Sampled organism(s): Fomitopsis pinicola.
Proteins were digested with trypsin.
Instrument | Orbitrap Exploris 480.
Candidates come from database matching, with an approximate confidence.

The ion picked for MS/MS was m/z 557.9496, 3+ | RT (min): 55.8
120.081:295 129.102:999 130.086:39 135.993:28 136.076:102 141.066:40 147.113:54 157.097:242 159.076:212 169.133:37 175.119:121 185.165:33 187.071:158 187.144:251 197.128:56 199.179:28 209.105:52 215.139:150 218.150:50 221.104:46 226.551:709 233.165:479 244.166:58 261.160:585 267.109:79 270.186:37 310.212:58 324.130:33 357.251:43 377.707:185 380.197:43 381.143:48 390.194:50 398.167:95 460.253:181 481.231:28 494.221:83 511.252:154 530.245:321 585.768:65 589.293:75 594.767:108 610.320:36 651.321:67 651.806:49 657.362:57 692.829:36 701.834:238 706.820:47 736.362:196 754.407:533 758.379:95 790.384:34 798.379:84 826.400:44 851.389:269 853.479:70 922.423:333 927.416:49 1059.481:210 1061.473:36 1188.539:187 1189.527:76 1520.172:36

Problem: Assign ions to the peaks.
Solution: {"175.12": "y1 +R", "460.25": "y4 +GVE", "589.29": "y5 +E", "736.36": "y6 +F", "851.39": "y7 +D", "922.42": "y8 +A", "1059.48": "y9 +H", "530.25": "y9++", "1188.54": "y10 +E", "594.77": "y10++", "701.83": "y12++ +TI", "758.38": "y13++ +L", "157.10": "b2 +GV", "270.19": "b3 +L", "585.77": "y10-H2O++", "692.83": "y12-H2O++", "129.10": "a2", "159.08": "internal AD-CO", "187.07": "internal AD", "187.14": "internal LT-CO", "197.13": "internal LT-H2O", "209.11": "internal HA", "215.14": "internal LT", "267.11": "internal EH", "324.13": "internal HAD", "120.08": "Imm-F"}

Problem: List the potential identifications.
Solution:
- GVLTIEHADFEGVER [99%]